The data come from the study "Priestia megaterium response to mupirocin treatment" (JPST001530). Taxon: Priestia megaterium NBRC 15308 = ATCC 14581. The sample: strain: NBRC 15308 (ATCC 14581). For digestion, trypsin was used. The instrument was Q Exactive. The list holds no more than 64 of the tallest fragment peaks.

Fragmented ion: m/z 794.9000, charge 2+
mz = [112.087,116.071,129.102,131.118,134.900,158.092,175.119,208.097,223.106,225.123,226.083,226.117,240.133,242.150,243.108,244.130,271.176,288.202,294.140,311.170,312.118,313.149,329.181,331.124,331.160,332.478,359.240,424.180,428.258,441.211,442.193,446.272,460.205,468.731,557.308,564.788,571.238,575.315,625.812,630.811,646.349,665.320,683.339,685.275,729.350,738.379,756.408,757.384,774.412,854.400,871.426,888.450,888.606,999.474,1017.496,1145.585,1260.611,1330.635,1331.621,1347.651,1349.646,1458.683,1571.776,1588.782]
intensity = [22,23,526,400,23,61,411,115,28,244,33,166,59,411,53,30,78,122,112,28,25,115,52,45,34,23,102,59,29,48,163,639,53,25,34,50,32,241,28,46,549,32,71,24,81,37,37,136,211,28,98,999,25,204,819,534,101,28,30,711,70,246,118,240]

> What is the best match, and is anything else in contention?
LQSDKENQAESALR
Match probability: 99%

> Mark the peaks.
112.09 (imm(R-NH3)), 158.09 (y1-NH3), 175.12 (y1), 225.12 (b2-NH3), 242.15 (b2), 243.11 (internal NQ), 244.13 (internal DK), 271.18 (y2-NH3), 288.20 (y2), 311.17 (b3-H2O), 313.15 (internal SDK-H2O), 329.18 (b3), 331.12 (internal QSD), 331.16 (internal SDK), 359.24 (y3), 428.26 (y4-H2O), 446.27 (y4), 460.21 (internal SDKE), 557.31 (y5-H2O), 564.79 (y10-NH3++), 575.32 (y5), 630.81 (y11++), 646.35 (y6), 665.32 (y12-H2O++), 683.34 (b6-H2O), 729.35 (y13-H2O++), 756.41 (y7-H2O), 757.38 (y7-NH3), 774.41 (y7), 871.43 (y8-NH3), 888.45 (y8), 999.47 (y9-H2O), 1017.50 (y9), 1145.59 (y10), 1260.61 (y11), 1330.64 (y12-NH3), 1347.65 (y12), 1458.68 (y13-NH3), 1588.78 (p)

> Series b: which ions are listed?
b2 and b3.